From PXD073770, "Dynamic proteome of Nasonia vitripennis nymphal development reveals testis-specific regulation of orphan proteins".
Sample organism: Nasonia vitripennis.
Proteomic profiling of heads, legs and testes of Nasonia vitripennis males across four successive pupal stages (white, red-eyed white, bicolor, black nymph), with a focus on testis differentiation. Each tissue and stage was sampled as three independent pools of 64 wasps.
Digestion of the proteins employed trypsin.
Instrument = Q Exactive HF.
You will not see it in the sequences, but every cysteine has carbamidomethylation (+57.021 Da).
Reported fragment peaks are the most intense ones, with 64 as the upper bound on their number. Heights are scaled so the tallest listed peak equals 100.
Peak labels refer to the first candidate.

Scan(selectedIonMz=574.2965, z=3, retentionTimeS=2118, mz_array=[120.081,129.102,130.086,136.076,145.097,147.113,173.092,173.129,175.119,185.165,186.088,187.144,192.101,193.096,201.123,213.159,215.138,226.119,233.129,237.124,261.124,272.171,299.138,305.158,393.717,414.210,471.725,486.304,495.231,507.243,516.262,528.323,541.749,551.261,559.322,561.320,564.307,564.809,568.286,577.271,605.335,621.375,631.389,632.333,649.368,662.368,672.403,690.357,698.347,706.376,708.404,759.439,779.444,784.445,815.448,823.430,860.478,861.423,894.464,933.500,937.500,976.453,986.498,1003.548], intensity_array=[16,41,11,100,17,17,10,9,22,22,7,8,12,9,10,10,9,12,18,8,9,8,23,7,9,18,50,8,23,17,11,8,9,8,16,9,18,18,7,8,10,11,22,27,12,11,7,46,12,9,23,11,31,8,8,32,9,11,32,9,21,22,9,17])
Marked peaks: 175.12 -> y(1) +R; 621.38 -> y(5); 708.40 -> y(6) +S; 779.44 -> y(7) +A; 894.46 -> y(8) +D; 516.26 -> y(9)++ +H; 561.32 -> b(5); 690.36 -> b(6) +E; 414.21 -> b(7)++ +H; 471.73 -> b(8)++ +D; 507.24 -> b(9)++ +A; 237.12 -> b(4)-NH3++; 541.75 -> b(10)-H2O++; 577.27 -> b(11)-H2O++; 568.29 -> precursor-H2O+++; 136.08 -> imm(Y)
Sequence: RLGYAEHDASAVYIR
ID confidence: 99%
Molecular formula: C76H117N23O23
Error: -0.9 ppm
Share of listed intensity explained: 38%
Cleavages seen: 7 of 14
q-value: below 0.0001
Protein match: Cytokine-like nuclear factor N-PAC (100115847, A0A7M7G5L3)
Residues whose order the peaks leave open: R1-A5, A11-I14